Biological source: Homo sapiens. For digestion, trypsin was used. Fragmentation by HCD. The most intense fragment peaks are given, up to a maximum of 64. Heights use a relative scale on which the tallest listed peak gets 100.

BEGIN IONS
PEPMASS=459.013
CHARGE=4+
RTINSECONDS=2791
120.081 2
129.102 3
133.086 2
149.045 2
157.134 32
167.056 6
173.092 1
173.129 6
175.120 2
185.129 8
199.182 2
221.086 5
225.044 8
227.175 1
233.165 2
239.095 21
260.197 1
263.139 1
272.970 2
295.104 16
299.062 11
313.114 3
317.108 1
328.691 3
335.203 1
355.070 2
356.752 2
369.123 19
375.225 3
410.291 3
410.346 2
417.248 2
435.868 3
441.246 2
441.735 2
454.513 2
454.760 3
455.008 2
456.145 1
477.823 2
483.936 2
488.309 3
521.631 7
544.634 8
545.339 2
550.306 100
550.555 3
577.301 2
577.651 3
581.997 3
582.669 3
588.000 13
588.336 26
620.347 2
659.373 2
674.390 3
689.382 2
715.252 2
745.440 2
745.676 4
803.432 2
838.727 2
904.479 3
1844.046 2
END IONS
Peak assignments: 550.306 y13(3+); 157.134 a2; 588.336 y14(3+) 13C; 588.000 y14(3+); 185.129 b2; 674.390 y5; 328.691 y5-H2O(2+); 454.760 precursor-NH3(4+); 904.479 y7; 120.081 imm F; 417.248 y3; 175.120 y1; 454.513 precursor-H2O(4+); 803.432 y6; 545.339 y4; 455.008 precursor-NH3(4+) 13C
Hits:
#1 ALSLRLFQTEEKIER 0.99
Formula: C81H137N23O25 | Monoisotopic mass: 1832.0156 Da | Source protein: Zinc finger CCCH-type with G patch domain-containing protein (ZGPAT, Q8N5A5) | Residues: 454-468 | Neutral mass: 1832.023 Da